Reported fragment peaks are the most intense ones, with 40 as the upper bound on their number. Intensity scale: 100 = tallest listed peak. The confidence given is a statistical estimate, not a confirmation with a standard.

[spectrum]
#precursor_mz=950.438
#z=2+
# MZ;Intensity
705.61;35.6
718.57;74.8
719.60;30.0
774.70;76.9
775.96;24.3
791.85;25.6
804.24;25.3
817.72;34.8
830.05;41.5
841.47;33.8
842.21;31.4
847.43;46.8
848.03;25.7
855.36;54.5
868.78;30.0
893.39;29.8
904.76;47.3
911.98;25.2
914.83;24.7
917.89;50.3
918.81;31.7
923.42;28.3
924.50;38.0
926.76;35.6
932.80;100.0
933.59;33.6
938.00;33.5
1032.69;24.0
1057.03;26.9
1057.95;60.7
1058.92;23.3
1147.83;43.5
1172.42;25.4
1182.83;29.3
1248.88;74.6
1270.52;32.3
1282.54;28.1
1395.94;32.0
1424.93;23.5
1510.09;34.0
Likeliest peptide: NFENFTDQSVGNADLTK
Conf.: 0.99
Modified residues: none; Formula: C81H122N22O31; Calculated monoisotopic mass: 1898.8646 Da; Bond coverage: 9 of 16; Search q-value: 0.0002; Taxon: Selaginella moellendorffii; Neutral mass: 1898.861 Da; Residues the ladder does not order: N1-E3, G11-A13, D14-K17
Explained peaks: 718.57: y(7), 719.60: y(7) iso1, 817.72: y(8), 868.78: b(7), 904.76: y(9), 1032.69: y(10), 1147.83: y(11), 1182.83: b(10), 1248.88: y(12), 1395.94: y(13), 1424.93: b(13), 1510.09: y(14)

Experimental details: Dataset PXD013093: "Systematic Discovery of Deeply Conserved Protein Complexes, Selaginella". Sample source (organism): Selaginella moellendorffii. The protease here was trypsin. For these measurements the instrument was Orbitrap Fusion Lumos. Fragment m/z values are accurate only to about 0.5.